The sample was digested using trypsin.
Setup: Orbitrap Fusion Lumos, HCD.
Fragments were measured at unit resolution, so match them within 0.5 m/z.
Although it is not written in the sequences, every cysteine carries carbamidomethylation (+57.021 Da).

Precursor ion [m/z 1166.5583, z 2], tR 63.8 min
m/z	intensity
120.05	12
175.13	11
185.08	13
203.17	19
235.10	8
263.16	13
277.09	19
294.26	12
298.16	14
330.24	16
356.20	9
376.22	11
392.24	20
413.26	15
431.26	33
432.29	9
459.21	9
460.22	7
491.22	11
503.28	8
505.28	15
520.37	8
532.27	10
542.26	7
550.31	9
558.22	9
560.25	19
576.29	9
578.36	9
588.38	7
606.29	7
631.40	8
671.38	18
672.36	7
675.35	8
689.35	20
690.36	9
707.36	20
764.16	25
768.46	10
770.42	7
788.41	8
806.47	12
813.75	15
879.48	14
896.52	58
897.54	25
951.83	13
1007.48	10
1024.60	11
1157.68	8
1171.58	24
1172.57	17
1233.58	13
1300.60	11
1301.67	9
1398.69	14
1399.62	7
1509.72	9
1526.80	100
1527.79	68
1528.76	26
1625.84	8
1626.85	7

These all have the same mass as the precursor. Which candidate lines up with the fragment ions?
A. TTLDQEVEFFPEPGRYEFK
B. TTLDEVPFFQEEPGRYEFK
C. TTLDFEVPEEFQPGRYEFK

Best fit: C

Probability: 99%
Marked peaks:
| m/z | ion |
|---|---|
| 294.26 | y(2) |
| 896.52 | y(7) |
| 1024.60 | y(8) |
| 1171.58 | y(9) |
| 1300.60 | y(10) |
| 1526.80 | y(12) |
| 764.16 | y(12)²⁺ |
| 1625.84 | y(13) |
| 203.17 | b(2) |
| 431.26 | b(4) |
| 578.36 | b(5) |
| 707.36 | b(6) |
| 806.47 | b(7) |
| 879.48 | y(7)-NH3 |
| 1007.48 | y(8)-NH3 |
| 1509.72 | y(12)-NH3 |
| 185.08 | b(2)-H2O |
| 298.16 | b(3)-H2O |
| 413.26 | b(4)-H2O |
| 560.25 | b(5)-H2O |
| 689.35 | b(6)-H2O |
| 788.41 | b(7)-H2O |
| 175.13 | a(2) |
| 550.31 | a(5) |
| 1157.68 | precursor-H2O²⁺ |
| 120.05 | imm. F |
| 432.29 | b(4)+i |
| 690.36 | b(6)-H2O+i |
| 897.54 | y(7)+i |
| 1172.57 | y(9)+i |
| 1301.67 | y(10)+i |
| 1527.79 | y(12)+i |
| 1626.85 | y(13)+i |